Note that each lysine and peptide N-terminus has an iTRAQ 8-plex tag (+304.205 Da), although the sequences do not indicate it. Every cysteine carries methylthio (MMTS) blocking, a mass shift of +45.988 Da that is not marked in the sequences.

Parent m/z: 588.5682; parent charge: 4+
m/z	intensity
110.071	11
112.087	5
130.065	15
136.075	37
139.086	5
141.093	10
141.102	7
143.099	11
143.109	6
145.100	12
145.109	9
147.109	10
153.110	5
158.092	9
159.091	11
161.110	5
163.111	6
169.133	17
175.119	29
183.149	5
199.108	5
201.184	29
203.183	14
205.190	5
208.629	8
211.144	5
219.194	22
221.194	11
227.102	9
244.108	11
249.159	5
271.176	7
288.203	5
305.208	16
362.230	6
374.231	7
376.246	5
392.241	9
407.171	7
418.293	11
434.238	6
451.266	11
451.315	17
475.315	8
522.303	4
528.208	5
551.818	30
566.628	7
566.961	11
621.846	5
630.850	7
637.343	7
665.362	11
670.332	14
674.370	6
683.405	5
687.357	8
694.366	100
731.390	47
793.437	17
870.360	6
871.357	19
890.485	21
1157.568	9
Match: SYDKASSNPVGWYIR
Conf.: secure, 99%
Alternatives: none
PTMs: only the fixed ones
Molecular formula: C93[13C]14H163N27[15N]2O30
Bonds covered: 12 of 14
Order not shown by the fragments: Y2-D3, A5-S6
Marked peaks: 175.119 is y1+; 288.203 is y2+; 451.266 is y3+; 637.343 is y4+; 694.366 is y5+; 793.437 is y6+; 890.485 is y7+; 392.241 is b1+; 670.332 is b3+; 551.818 is b4++; 630.850 is b6++; 674.370 is b7++; 731.390 is b8++; 158.092 is y1-NH3+; 271.176 is y2-NH3+; 434.238 is y3-NH3+; 621.846 is b6-H2O++; 665.362 is b7-H2O++; 244.108 is internal GW; 407.171 is internal GWY; 112.087 is imm(R-NH3); 136.075 is imm(Y); 159.091 is imm(W)

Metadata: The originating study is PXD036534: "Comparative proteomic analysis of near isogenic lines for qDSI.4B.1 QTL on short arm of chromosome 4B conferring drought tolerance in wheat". The sample analysed here came from Triticum aestivum. The sample: strain: near-isogenic line pair qDSI.4B.1-8; material: flag leaf; time: 7 days after anthesis; fraction: 8. Proteolytic enzyme: trypsin. Note that the instrument was Q Exactive HF.